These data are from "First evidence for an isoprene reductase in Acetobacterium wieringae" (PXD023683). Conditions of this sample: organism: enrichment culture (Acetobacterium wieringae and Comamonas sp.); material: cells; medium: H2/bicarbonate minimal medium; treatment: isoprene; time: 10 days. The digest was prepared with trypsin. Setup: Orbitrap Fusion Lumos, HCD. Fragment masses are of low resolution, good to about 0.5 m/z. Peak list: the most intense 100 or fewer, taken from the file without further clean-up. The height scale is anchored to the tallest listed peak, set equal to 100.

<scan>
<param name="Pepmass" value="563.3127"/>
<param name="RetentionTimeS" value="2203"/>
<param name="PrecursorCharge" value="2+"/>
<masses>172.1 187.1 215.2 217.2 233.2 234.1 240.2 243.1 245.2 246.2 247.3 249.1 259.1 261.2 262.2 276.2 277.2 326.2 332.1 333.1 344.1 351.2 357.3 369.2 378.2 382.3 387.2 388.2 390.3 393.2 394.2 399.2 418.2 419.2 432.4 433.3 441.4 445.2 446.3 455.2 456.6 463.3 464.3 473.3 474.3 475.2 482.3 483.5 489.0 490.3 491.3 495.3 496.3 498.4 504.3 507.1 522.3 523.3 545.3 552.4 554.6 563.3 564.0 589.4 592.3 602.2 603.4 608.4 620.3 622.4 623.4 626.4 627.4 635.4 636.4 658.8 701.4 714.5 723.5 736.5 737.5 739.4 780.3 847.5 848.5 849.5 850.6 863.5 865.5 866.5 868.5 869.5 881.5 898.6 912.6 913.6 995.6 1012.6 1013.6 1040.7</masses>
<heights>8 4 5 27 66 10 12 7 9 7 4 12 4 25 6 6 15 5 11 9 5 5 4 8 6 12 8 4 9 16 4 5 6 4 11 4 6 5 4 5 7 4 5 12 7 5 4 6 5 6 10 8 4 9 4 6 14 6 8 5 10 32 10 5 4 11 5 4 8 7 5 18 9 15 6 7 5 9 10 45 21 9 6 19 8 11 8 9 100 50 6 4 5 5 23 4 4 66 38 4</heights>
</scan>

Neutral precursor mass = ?
That works out to 1124.611 Da: (m/z − 1.00728) × 2.

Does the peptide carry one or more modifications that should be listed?
No, none.

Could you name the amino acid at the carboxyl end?
It is lysine (K).

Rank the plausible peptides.
IFETIEFVK 99%

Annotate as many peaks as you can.
y7 (865.5), y8 (1012.6), a2 (233.2), y7 iso1 (866.5), y6 (736.5), y8 iso1 (1013.6), b2 (261.2), y6 iso1 (737.5), y7-H2O (847.5), y3 (393.2), y5 (635.4), y4 (522.3), b4-H2O (473.3), b4 (491.3), precursor-H2O++ (554.6), b3 (390.3), y2 (246.2), b2-H2O (243.1), y4 iso1 (523.3), y5 iso1 (636.4), y8-NH3 (995.6), y4-H2O (504.3), y3 iso1 (394.2)

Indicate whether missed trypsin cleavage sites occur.
No, none.